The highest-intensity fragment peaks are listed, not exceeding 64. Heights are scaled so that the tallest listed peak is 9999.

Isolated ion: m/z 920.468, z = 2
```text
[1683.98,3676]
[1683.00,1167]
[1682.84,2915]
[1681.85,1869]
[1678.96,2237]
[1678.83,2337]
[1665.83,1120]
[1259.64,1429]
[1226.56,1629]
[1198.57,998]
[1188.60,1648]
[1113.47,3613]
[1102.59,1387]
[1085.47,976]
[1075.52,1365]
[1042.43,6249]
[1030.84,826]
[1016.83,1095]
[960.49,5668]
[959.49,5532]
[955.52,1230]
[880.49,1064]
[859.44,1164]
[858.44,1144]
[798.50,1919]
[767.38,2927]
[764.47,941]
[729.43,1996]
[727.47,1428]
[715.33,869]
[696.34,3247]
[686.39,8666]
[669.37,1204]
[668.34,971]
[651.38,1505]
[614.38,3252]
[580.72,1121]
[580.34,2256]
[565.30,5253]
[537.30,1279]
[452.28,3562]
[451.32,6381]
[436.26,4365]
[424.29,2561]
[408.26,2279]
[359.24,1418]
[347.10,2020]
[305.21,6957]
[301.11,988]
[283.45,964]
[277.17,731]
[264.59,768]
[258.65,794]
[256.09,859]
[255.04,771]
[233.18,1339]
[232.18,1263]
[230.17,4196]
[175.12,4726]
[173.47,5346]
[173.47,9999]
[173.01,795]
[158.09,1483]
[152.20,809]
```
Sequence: [+304.2054]-MEMAC[+57.0215]DALYK[+304.2054] (firm, 99%)
Modified residues: an iTRAQ 8-plex tag on the N-terminus, carbamidomethylation on C5 and an iTRAQ 8-plex tag on K10 | Formula: C65[13C]14H130N18[15N]2O23S3 | Monoisotopic mass: 1838.9190 Da | Explained intensity: 35% | Bond coverage: 8 of 9 | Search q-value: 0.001
Identified fragments:
- y1, 451.32
- y2, 614.38
- y3, 727.47
- y4, 798.50
- b1, 436.26
- b2, 565.30
- b3, 696.34
- b4, 767.38
- b6, 1042.43
- b7, 1113.47
- b8, 1226.56
- a1, 408.26
- a3, 668.34
- a7, 1085.47
- a8, 1198.57
- int(AC[+57.0215]D), 347.10
- whole tag, 305.21

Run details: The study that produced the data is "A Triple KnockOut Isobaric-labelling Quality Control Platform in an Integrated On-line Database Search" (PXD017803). The sample derives from Saccharomyces cerevisiae. Yeast digests labelled with TMTpro following the SL-TMT protocol; analysed on Orbitrap Fusion/Fusion Lumos by real-time search SPS-MS3 or high-resolution MS2. Digestion protease: trypsin. Fragmentation was carried out by HCD.